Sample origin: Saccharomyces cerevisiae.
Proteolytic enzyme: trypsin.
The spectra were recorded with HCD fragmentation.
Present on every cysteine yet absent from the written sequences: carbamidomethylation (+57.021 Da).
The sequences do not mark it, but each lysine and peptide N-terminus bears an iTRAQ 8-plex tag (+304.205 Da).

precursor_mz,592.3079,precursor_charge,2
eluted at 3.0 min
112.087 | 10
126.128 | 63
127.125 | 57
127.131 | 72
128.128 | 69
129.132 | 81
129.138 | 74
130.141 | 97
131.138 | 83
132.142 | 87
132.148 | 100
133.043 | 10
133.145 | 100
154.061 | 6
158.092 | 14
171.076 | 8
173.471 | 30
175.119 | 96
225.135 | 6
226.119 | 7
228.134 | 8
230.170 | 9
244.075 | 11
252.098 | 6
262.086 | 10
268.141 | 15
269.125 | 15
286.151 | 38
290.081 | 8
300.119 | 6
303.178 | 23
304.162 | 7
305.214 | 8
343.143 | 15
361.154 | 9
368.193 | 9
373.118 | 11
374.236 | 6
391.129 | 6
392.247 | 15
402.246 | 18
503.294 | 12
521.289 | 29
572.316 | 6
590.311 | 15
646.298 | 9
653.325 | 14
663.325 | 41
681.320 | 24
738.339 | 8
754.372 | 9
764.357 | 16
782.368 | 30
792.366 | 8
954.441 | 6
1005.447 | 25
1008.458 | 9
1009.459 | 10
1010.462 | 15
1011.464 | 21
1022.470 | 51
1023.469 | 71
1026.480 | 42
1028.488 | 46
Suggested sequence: SECTVQR - secure, 99%
Mods: only the fixed ones | Error: +3.6 ppm | Matched intensity: 25% | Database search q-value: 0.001 | Protein: Zinc finger protein GIS2 (GIS2, P53849) | Residues: 60-66
Fragment assignments:
- 175.12: y1
- 303.18: y2
- 402.25: y3
- 503.29: y4
- 663.33: y5
- 792.37: y6
- 392.25: b1
- 521.29: b2
- 681.32: b3
- 782.37: b4
- 158.09: y1-NH3
- 286.15: y2-NH3
- 646.30: y5-NH3
- 764.36: b4-H2O
- 653.33: a3
- 754.37: a4
- 343.14: internal-CTV-H2O
- 361.15: internal-CTV
- 373.12: internal-ECT-H2O
- 391.13: internal-ECT
- 112.09: imm(R-NH3)
- 133.04: imm(C(cam))
- 305.21: tag ion